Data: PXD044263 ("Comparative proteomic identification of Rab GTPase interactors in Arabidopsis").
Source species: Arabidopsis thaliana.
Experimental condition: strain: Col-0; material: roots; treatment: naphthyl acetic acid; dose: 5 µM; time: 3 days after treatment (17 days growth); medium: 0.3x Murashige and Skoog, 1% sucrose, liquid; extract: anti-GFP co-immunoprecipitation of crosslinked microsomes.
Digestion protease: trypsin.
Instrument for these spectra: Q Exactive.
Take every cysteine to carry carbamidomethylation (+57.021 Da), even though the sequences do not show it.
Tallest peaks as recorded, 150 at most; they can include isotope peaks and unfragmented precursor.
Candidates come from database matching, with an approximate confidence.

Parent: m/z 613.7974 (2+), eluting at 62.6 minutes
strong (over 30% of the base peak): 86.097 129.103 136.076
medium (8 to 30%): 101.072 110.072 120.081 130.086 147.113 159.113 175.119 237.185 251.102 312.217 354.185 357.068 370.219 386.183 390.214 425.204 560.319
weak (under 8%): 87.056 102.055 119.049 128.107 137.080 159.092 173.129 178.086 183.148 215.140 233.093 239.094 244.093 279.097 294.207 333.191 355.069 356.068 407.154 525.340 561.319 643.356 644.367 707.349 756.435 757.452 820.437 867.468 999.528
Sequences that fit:
#1 YDQLM[+15.9949]GLGWK (secure)
Mods: oxidation on M5 | Molecular formula: C56H83N13O16S | Monoisotopic mass: 1225.5801 Da | Precursor mass error: +0.1 ppm | Intensity explained: 63% | Bond coverage: 7 of 9 | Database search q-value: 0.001 | Measured neutral mass: 1225.580 Da | Order not fixed by the main ion series: Y1-D2, G6-L7
Fragment ions: Imm-Y = 136.076 | Imm-L/I = 86.097 | y1-H2O = 129.103 | Imm-Q = 101.072 | y1 = 147.113 | y3 = 390.214 | y1-NH3 = 130.086 | a2 = 251.102 | y5 = 560.319 | Imm-W = 159.092 | b2 = 279.097 | Imm-Y iso1 = 137.080 | y6-CH4SO = 643.356 | y6 = 707.349 | y7-CH4SO = 756.435 | int(DQ) = 244.093 | y7 = 820.437 | y9-CH4SO = 999.528 | y5 iso1 = 561.319 | b3 = 407.154 | y2 = 333.191